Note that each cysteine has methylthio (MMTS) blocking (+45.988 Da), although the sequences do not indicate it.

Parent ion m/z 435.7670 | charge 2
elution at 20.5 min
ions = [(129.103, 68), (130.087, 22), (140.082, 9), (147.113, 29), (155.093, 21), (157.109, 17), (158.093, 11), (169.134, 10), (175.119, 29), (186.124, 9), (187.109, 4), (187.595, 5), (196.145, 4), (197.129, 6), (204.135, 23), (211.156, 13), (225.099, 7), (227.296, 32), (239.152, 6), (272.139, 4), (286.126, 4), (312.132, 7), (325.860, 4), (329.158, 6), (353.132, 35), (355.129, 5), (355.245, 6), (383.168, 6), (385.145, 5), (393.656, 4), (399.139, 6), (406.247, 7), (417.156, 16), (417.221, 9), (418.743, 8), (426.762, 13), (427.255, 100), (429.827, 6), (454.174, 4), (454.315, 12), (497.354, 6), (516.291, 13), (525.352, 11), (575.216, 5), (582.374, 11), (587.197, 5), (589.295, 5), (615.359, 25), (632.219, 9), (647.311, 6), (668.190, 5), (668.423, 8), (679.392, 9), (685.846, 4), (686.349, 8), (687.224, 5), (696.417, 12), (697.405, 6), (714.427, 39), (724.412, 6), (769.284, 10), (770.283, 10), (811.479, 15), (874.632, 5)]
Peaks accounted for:
m/z 175.119: y1
m/z 417.221: y4
m/z 516.291: y5
m/z 615.359: y6
m/z 714.427: y7
m/z 355.245: b3
m/z 454.315: b4
m/z 525.352: b5
m/z 582.374: b6
m/z 696.417: b7
m/z 157.109: y1-18
m/z 158.093: y1-17
m/z 272.139: y2-17
m/z 329.158: y3-17
m/z 697.405: y7-17
m/z 239.152: b2-17
m/z 679.392: b7-17
m/z 497.354: a5
m/z 668.423: a7
m/z 426.762: precursor-18^2
m/z 427.255: precursor-17^2
Top candidate: RVVVAGNR
Confidence: confident, 99%
Runners-up: nothing close
Mods: none | Error: -0.1 ppm | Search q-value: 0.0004 | Observed mass: 869.519 Da | Stretches of unproven order: none

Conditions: The material is from Arabidopsis thaliana. Sample details: strain: Col-0; material: seedlings, 7-day-old; extract: streptavidin pull-down of biotinylated proteins, on-bead trypsin digest. For digestion, trypsin was used. The mass spectrometer used was Orbitrap Exploris 480, with HCD as the fragmentation method.